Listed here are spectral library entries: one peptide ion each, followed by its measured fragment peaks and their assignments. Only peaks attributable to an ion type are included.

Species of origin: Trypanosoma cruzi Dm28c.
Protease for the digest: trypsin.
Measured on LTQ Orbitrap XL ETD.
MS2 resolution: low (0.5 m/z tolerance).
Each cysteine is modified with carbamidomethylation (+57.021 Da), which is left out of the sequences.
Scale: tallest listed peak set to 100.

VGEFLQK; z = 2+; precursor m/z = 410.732
147.15 : 5 y1; 157.17 : 13 b2; 257.20 : 5 y2-H2O; 258.16 : 10 a3 or y2-NH3; 275.15 : 9 y2; 286.17 : 11 b3; 388.25 : 5 y3; 433.20 : 7 b4;
528.34 : 5 b5-H2O; 535.35 : 57 y4; 536.37 : 16 y4 M+1; 546.36 : 10 b5; 657.42 : 5 b6-NH3; 664.38 : 51 y5; 665.37 : 21 y5 M+1; 674.26 : 10 b6;
675.38 : 6 b6 M+1; 704.44 : 5 y6-NH3; 721.41 : 100 y6; 722.38 : 34 y6 M+1
Confidence: 99%

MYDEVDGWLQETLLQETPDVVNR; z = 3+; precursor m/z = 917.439
388.35 : 8 y3; 487.30 : 13 y4; 539.18 : 8 b4; 585.37 : 10 y5-NH3; 638.22 : 8 b5; 699.37 : 100 y6; 700.35 : 37 y6 M+1; 782.08 : 23 b13-H2O++;
800.39 : 38 y7; 812.34 : 7 y14-H2O++; 821.51 : 6 y14++; 847.54 : 8 b14++; 878.19 : 33 y15++; 929.41 : 20 y8; 930.46 : 11 y8 M+1; 976.20 : 22 b16++;
978.33 : 7 b8-H2O; 990.52 : 7 y17-H2O++; 996.43 : 29 b8; 997.35 : 12 b8 M+1; 1017.66 : 7 b17-H2O++; 1026.56 : 45 b17++; 1040.57 : 8 y9-NH3; 1048.05 : 18 y18-H2O++;
1057.57 : 26 y9; 1058.50 : 8 y9 M+1; 1097.56 : 15 y19-H2O++; 1109.41 : 13 b9; 1110.49 : 11 b9 M+1; 1182.54 : 18 b20++; 1219.81 : 7 y21-H2O++; 1450.65 : 6 b12-NH3;
1580.76 : 6 b13; 1693.69 : 10 b14
Confidence: 99%

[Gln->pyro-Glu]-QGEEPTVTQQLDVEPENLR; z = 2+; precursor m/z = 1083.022
402.31 : 4 y3; 427.23 : 3 b4; 607.19 : 12 b6-H2O; 611.39 : 4 y5-NH3; 625.42 : 3 b6; 628.34 : 74 y5; 629.35 : 27 y5 M+1; 706.32 : 18 b7-H2O;
724.40 : 4 b7; 739.41 : 8 y6-H2O; 757.37 : 100 y6; 758.36 : 27 y6 M+1; 856.53 : 18 y7; 857.57 : 3 y7 M+1; 870.28 : 46 y15++; 971.48 : 17 y8;
972.41 : 11 y8 M+1; 1177.55 : 3 b11-NH3; 1194.57 : 19 b11; 1195.52 : 20 y10-NH3; 1196.61 : 4 y10-NH3 M+1; 1212.62 : 10 y10; 1213.62 : 5 y10 M+1; 1291.61 : 3 b12-H2O;
1309.52 : 8 b12; 1340.67 : 3 y11; 1408.59 : 43 b13; 1409.68 : 34 b13 M+1; 1441.70 : 22 y12; 1442.68 : 17 y12 M+1; 1519.77 : 3 b14-H2O; 1537.68 : 19 b14;
1538.70 : 15 b14 M+1
Confidence: 99%

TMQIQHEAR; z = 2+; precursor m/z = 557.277
205.09 : 9 a2; 246.19 : 26 y2; 361.21 : 19 b3; 375.27 : 23 y3; 441.40 : 25 y7++; 456.34 : 7 b4-H2O; 470.41 : 7 b8++; 474.36 : 14 b4;
494.33 : 14 y4-H2O; 512.32 : 100 y4; 513.34 : 27 y4 M+1; 585.29 : 12 b5-NH3; 622.30 : 16 y5-H2O; 640.39 : 74 y5; 641.35 : 20 y5 M+1; 753.43 : 60 y6;
754.45 : 21 y6 M+1; 864.45 : 9 y7-NH3; 868.39 : 21 b7; 881.46 : 48 y7; 882.53 : 16 y7 M+1
Confidence: 99%